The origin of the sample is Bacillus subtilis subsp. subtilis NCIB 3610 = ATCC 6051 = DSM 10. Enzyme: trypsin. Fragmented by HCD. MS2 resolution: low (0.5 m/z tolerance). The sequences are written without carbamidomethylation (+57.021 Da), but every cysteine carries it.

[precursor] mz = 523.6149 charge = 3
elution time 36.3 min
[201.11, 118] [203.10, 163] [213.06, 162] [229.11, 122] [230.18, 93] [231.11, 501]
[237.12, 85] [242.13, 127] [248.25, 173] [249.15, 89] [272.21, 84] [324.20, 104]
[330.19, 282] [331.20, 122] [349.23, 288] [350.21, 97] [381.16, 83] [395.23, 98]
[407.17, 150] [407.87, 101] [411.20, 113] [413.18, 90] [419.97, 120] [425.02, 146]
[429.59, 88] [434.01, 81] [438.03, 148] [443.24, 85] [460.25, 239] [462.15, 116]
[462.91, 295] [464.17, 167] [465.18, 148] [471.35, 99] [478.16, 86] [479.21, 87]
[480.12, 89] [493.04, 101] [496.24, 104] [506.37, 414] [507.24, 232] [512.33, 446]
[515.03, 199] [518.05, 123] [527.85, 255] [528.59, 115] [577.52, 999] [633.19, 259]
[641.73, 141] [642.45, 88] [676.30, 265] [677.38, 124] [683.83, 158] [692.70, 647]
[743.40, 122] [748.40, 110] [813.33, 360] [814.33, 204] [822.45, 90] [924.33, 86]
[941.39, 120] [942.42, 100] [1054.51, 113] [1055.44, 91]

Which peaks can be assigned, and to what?
y2-NH3 (231.11) | y2 (248.25) | y3 (349.23) | y3 isotope (350.21) | y7++ (407.17) | y12+++ or y8-H2O++ (462.15) | y4 (464.17) | y8++ (471.35) | y9++ (527.85) | y10++ (577.52) | y11++ (641.73) | y6 (676.30) | y6 isotope (677.38) | y12++ (692.70) | y7 (813.33) | y7 isotope (814.33) | y8 (941.39) | y9 (1054.51) | y9 isotope (1055.44)

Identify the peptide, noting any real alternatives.
GQTEVIQHVLDTTK
Conf.: very strong